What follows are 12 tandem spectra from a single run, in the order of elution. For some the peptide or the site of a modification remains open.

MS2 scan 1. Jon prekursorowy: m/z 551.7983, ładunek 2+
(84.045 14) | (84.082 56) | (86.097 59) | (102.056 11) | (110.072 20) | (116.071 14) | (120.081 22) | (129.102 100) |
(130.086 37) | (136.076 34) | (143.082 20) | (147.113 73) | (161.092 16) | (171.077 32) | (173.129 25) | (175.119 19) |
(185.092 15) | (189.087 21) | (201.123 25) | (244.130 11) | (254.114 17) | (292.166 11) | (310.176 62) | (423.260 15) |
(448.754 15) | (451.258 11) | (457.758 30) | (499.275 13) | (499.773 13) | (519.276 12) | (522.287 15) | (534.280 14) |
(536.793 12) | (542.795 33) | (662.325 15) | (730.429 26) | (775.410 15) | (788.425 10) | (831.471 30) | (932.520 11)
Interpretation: STT[-18.0106]TGHLIYK, probability 40%; ST[-18.0106]TTGHLIYK, probability 30%; S[-18.0106]TTTGHLIYK, probability 20%
Peaks accounted for, assuming the first: 147.113 y1 +K | 310.176 y2 +Y | 423.260 y3 +I | 730.429 y6 +GHL | 831.471 y7 +T | 457.758 y8^2+ +T[-18.0106] | 189.087 b2 +ST | 129.102 y1-H2O | 130.086 y1-NH3 | 292.166 y2-H2O | 448.754 y8-H2O^2+ | 499.275 y9-H2O^2+ | 499.773 y9-NH3^2+ | 171.077 b2-H2O | 254.114 b3-H2O | 662.325 b7-H2O | 775.410 b8-H2O | 161.092 a2 | 244.130 a3 | 542.795 precursor-H2O^2+ | 185.092 internal TT[-18.0106] | 84.082 immonium K-NH3 | 86.097 immonium L/I | 110.072 immonium H | 136.076 immonium Y

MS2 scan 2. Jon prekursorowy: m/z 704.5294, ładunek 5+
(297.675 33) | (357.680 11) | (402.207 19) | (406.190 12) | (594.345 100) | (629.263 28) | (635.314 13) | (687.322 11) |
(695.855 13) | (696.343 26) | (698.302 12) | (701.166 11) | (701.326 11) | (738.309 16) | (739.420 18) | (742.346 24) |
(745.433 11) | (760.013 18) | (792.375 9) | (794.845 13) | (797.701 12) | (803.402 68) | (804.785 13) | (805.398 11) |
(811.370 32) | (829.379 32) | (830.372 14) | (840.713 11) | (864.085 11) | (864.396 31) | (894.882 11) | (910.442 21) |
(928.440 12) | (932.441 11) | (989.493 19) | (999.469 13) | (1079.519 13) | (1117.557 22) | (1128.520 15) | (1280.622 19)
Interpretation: AYHEQLSVAEITNAC[+31.9898]FEPANQMVKCDPRHGK, probability 15%; AYHEQLSVAEITNACFEPANQM[+31.9898]VKCDPRHGK, probability 10%; AYHEQLSVAEITNACFEPANQMVKC[+31.9898]DPRHGK, probability 10%; other, probability 65%
Peaks accounted for, assuming the first: 594.345 y5 | 297.675 y5^2+ | 760.013 y20^3+ | 797.701 y21^3+ +I | 840.713 y22^3+ +E | 864.396 y23^3+ +A | 629.263 b5 | 742.346 b6 +L | 829.379 b7 +S | 928.440 b8 +V | 999.469 b9 +A | 1128.520 b10 +E | 1280.622 y11-H2O | 811.370 b7-H2O | 406.190 b7-H2O^2+ | 910.442 b8-H2O

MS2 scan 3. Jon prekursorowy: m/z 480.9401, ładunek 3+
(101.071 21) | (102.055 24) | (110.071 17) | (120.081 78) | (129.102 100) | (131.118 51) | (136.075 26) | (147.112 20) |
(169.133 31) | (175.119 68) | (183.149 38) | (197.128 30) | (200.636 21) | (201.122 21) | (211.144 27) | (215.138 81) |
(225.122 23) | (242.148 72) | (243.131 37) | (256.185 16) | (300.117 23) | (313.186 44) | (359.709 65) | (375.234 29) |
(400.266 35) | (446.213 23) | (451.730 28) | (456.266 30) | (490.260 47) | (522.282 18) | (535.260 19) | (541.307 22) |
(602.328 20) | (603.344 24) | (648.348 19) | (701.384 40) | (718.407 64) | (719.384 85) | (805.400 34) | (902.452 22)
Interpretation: LKTPVPSDIDISR, probability 99%
Peaks accounted for: 175.119 y1 +R | 375.234 y3 +IS | 490.260 y4 +D | 603.344 y5 +I | 805.400 y7 +SD | 902.452 y8 +P | 451.730 y8^2+

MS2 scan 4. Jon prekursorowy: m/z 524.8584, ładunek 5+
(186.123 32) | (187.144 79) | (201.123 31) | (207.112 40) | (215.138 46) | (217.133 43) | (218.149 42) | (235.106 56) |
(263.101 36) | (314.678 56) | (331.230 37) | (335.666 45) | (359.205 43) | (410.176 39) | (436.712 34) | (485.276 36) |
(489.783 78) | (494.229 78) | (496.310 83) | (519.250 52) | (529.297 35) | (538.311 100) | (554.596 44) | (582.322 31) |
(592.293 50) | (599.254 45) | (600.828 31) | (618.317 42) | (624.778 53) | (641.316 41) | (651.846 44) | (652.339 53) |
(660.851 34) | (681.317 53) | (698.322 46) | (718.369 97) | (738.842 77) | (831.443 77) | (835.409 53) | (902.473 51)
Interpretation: GFHQEVFLGKDLGGFDEDAEPRR via the M+1 peak, probability 90%
Peaks accounted for: 314.678 y5^2+ | 436.712 y7^2+ +ED | 494.229 y8^2+ +D | 624.778 y11^2+ +GGF | 681.317 y12^2+ +L | 738.842 y13^2+ +D | 554.596 y15^3+ +GK | 592.293 y16^3+ +L | 641.316 y17^3+ +F | 599.254 b5 | 698.322 b6 +V

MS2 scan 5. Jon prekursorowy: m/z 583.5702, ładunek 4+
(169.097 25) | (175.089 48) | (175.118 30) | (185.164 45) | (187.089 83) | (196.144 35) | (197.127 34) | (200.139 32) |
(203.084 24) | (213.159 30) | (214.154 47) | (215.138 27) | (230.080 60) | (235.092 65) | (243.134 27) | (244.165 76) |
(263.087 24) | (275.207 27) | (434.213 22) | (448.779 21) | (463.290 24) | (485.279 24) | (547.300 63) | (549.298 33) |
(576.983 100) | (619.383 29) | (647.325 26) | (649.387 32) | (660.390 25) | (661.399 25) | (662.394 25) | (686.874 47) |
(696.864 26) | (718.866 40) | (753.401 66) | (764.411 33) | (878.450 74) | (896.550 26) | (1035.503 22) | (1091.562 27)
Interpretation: MMANGILKVPAINVNDSVTKSK via the M+1 peak, probability 85%; other, probability 15%
Peaks accounted for: 463.290 y4 | 649.387 y6 +SV | 764.411 y7 +D | 878.450 y8 +N | 1091.562 y10 +NV | 686.874 y13^2+ +PAI | 263.087 b2 +MM | 235.092 a2

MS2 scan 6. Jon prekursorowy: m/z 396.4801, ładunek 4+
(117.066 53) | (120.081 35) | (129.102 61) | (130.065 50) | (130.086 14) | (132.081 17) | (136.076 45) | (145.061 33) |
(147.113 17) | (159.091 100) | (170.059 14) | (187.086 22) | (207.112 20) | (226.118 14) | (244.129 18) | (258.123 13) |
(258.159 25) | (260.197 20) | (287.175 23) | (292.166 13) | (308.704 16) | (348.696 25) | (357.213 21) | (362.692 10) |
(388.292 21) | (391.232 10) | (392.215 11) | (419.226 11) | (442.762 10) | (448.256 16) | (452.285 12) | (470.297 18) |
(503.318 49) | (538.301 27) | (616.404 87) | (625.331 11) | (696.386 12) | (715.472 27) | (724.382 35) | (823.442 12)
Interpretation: GSFK[+28.0313]YAWVLDKLK, probability 85%; other, probability 15%
Peaks accounted for: 147.113 y1 +K | 260.197 y2 +L | 388.292 y3 +K | 503.318 y4 +D | 616.404 y5 +L | 308.704 y5^2+ | 715.472 y6 +V | 145.061 b2 +GS | 448.256 b4 +FK[+28.0313] | 129.102 y1-H2O | 130.086 y1-NH3 | 442.762 y7-NH3^2+ | 117.066 a2 | 244.129 internal DK | 258.123 internal AW | 357.213 internal LDK | 391.232 internal SFK[+28.0313] | 470.297 internal LDKL | 538.301 internal FK[+28.0313]YA | 120.081 immonium F | 136.076 immonium Y | 159.091 immonium W

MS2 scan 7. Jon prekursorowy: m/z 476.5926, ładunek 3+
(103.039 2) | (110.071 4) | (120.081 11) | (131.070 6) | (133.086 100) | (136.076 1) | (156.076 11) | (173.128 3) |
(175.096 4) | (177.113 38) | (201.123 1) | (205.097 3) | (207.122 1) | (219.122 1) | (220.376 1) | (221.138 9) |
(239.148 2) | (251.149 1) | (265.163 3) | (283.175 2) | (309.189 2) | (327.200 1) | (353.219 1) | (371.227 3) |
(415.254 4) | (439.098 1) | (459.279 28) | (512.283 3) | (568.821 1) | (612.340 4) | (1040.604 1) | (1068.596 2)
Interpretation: GFSLEELRVAGIH, probability 85%; other, probability 15%
Peaks accounted for: 156.076 y1 +H | 512.283 y9^2+ | 568.821 y10^2+ +L | 612.340 y11^2+ +S | 205.097 b2 +GF | 251.149 y2-H2O | 110.071 immonium H | 120.081 immonium F

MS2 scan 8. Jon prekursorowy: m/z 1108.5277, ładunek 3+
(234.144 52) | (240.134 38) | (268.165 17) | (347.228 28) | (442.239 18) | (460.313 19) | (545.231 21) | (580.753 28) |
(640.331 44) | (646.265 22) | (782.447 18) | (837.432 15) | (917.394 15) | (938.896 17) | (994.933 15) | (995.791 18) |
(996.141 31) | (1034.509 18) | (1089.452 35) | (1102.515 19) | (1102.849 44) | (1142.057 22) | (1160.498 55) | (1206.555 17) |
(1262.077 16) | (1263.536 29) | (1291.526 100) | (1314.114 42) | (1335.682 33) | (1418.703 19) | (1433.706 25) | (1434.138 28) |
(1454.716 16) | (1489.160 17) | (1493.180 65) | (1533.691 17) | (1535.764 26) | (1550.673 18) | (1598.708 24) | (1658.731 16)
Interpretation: unassigned

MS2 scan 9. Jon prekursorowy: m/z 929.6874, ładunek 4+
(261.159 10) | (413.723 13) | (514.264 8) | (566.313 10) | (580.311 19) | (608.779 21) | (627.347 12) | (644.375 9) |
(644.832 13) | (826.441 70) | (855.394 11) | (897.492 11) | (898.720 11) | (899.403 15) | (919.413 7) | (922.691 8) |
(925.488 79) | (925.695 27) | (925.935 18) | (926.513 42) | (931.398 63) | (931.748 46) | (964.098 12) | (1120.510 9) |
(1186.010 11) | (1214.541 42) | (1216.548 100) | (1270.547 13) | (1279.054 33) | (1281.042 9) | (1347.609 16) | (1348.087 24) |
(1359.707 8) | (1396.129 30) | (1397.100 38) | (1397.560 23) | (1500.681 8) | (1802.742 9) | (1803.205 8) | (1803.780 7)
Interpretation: ALDRLQEVPHEGPM[+15.9949]CDLLWSD[-18.0106]PDDRGGWGISPR, probability 5%; ALDRLQEVPHEGPM[+15.9949]CDLLWSDPD[-18.0106]DRGGWGISPR, probability 5%; ALDRLQEVPHEGPM[+15.9949]CDLLWSDPDD[-18.0106]RGGWGISPR, probability 5%; ALDRLQEVPHEGPM[+15.9949]CD[-18.0106]LLWSDPDDRGGWGISPR, probability 5%; other, probability 80%
Peaks accounted for, assuming the first: 1186.010 y21^2+ | 1214.541 y22^2+ +G | 1279.054 y23^2+ +E | 1347.609 y24^2+ +H | 898.720 y24^3+ | 1396.129 y25^2+ +P | 964.098 y26^3+ +V | 826.441 b7 | 413.723 b7^2+ | 925.488 b8 +V | 580.311 b10^2+ +PH | 644.832 b11^2+ +E | 1270.547 y23-NH3^2+

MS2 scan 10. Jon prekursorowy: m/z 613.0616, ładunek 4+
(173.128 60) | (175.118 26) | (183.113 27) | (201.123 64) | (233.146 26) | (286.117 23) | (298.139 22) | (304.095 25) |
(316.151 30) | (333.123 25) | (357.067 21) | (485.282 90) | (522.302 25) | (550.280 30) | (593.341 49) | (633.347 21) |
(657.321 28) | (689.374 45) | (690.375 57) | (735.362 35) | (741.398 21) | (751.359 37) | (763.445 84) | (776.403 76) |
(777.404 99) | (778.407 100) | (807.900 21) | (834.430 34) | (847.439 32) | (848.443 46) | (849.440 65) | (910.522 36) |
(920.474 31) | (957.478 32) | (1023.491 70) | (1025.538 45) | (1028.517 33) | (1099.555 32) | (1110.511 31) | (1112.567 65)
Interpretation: AGYTDKVVIGMDVAASEFFRSGK via the M+1 peak, probability 90%
Peaks accounted for: 741.398 y6 | 957.478 y8 +SE | 1028.517 y9 +A | 1099.555 y10 +A | 550.280 y10^2+ | 657.321 y12^2+ +DV | 751.359 y14^2+ +GM | 807.900 y15^2+ +I | 735.362 b7 | 834.430 b8 +V | 848.443 y16-H2O^2+ | 304.095 internal GMD

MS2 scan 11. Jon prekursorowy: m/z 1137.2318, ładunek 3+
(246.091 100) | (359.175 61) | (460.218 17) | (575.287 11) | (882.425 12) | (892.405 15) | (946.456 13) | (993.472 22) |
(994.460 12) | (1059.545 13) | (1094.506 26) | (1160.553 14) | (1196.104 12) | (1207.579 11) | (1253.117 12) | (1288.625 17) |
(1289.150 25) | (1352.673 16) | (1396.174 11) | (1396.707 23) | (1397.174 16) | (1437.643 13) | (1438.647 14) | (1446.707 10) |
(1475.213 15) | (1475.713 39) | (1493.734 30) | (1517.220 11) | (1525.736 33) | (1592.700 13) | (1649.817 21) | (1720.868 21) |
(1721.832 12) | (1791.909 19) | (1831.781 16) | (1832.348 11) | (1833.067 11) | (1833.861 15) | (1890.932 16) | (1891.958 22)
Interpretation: NMITGTSQADCAVLIVAAGVGEFEAGISKNGQTR via the M+1 peak, probability 90%
Peaks accounted for: 575.287 y5 | 1493.734 y14 | 1649.817 y16 +GV | 1720.868 y17 +A | 1791.909 y18 +A | 1890.932 y19 +V | 1253.117 y25^2+ | 1352.673 y27^2+ +QA | 1396.174 y28^2+ +S | 1446.707 y29^2+ +T | 1475.213 y30^2+ +G | 1525.736 y31^2+ +T | 246.091 b2 +NM | 359.175 b3 +I | 460.218 b4 +T | 1475.713 y14-H2O | 1517.220 y31-NH3^2+

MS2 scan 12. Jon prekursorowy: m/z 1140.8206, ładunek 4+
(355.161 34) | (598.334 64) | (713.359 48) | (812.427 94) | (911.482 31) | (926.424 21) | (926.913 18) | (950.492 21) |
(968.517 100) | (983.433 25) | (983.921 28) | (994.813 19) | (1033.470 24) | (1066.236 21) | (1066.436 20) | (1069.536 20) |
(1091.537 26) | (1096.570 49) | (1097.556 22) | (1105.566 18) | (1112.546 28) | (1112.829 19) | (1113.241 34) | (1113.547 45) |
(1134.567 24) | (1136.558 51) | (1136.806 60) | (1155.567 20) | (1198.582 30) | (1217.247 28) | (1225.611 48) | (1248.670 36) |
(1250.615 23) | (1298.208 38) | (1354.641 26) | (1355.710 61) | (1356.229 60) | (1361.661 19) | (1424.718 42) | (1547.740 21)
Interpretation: ISM[+15.9949]FCHVE[-18.0106]PEQVICVHDVSSIYRVPLLLEEQGVVDYFLR, probability 10%; ISM[+15.9949]FCHVEPE[-18.0106]QVICVHDVSSIYRVPLLLEEQGVVDYFLR, probability 10%; IS[-18.0106]M[+15.9949]FCHVEPEQVICVHDVSSIYRVPLLLEEQGVVDYFLR, probability 10%; other, probability 70%
Peaks accounted for, assuming the first: 598.334 y4 | 713.359 y5 +D | 812.427 y6 +V | 911.482 y7 +V | 968.517 y8 +G | 1096.570 y9 +Q | 1225.611 y10 +E | 1354.641 y11 +E | 1248.670 y21^2+ | 1298.208 y22^2+ +V | 1355.710 y23^2+ +D | 983.433 b17^2+ | 1069.536 b28^3+ | 1112.546 b29^3+ +E | 1155.567 b30^3+ +E | 1217.247 b32^3+ +QG | 950.492 y8-H2O | 1136.558 precursor-NH3^4+ | 355.161 internal PEQ | 1136.806 precursor-NH3^4+ 13C

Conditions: Taxonomy: Homo sapiens. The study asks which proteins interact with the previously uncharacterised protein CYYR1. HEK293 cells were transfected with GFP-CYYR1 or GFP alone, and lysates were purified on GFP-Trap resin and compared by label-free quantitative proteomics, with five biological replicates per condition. Conditions of this sample: strain: HEK293; material: cell lysate; extract: GFP-Trap affinity pull-down. The digesting enzyme was trypsin. MS/MS on Q Exactive HF-X, fragmentation by HCD.